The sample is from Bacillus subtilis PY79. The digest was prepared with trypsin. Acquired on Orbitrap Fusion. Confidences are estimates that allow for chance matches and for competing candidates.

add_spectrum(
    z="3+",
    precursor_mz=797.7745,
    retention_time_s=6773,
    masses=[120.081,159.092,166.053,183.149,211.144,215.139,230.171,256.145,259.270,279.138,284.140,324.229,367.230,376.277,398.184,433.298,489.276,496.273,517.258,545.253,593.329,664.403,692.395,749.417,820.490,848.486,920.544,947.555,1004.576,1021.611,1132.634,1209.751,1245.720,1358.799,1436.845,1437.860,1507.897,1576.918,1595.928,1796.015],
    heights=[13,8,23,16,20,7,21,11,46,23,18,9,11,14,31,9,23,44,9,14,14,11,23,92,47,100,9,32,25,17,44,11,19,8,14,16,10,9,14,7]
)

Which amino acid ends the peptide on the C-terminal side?
Methionine, i.e. M.

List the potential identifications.
  (tmt)-HEPVGVVGQIIPWNFPLLM(ox)	secure

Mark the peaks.
y1 +M(ox) = 166.05 | y2 +L = 279.14 | y4 +PL = 489.28 | b1 +(tmt)-H = 367.23 | b2 +E = 496.27 | b3 +P = 593.33 | b4 +V = 692.40 | b5 +G = 749.42 | b6 +V = 848.49 | b7 +V = 947.56 | b8 +G = 1004.58 | b9 +Q = 1132.63 | b10 +I = 1245.72 | b11 +I = 1358.80 | y2-CH4SO = 215.14 | a4 = 664.40 | a6 = 820.49 | internal-IP-CO = 183.15 | internal-IP = 211.14 | internal-PW-CO = 256.15 | internal-PW = 284.14 | internal-IIP = 324.23 | internal-PWN = 398.18 | internal-PWNF = 545.25 | immonium F = 120.08 | immonium W = 159.09 | tag ion = 230.17